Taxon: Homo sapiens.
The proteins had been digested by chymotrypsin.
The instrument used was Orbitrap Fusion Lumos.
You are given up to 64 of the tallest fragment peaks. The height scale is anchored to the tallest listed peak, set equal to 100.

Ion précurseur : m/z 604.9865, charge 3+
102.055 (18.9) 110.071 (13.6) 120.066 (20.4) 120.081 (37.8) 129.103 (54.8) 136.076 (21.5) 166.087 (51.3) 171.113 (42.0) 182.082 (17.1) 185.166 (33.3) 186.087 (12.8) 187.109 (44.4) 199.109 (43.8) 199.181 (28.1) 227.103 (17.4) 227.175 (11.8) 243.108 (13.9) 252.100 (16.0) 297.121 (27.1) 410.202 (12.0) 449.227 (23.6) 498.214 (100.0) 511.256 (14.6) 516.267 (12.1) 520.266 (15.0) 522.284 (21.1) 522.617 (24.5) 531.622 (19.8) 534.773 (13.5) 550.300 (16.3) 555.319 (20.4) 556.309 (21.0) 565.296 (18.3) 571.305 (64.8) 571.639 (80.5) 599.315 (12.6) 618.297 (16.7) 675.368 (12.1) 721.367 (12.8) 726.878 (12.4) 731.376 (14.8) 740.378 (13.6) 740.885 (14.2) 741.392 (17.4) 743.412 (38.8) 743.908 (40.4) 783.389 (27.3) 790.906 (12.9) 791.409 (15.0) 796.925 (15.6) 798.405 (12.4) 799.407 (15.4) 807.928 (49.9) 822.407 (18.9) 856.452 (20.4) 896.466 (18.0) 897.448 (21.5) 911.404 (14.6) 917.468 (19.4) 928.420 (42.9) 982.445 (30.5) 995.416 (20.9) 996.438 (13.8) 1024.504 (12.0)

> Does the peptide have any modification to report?
No, none.

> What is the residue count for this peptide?
Its length is 17 residues.

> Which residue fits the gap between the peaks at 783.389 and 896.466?
The spacing of 113.077 matches leucine or isoleucine (L/I), whose residue mass is 113.084.

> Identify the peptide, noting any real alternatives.
TPEGERLIGDAAKNQLT
Assignment confidence: high, 99%

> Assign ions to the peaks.
y(1)	120.066
y(9)	917.468
y(14)(2+)	743.412
y(15)(2+)	807.928
y(16)(2+)	856.452
y(16)(3+)	571.305
b(2)	199.109
b(7)	783.389
b(8)	896.466
b(10)(2+)	534.773
b(14)(2+)	726.878
b(15)(2+)	790.906
y(1)-H2O	102.055
y(15)-NH3(2+)	799.407
a(2)	171.113
precursor-NH3(3+)	599.315
y(16)(3+) isotope	571.639
y(14)(2+) isotope	743.908
b(15)(2+) isotope	791.409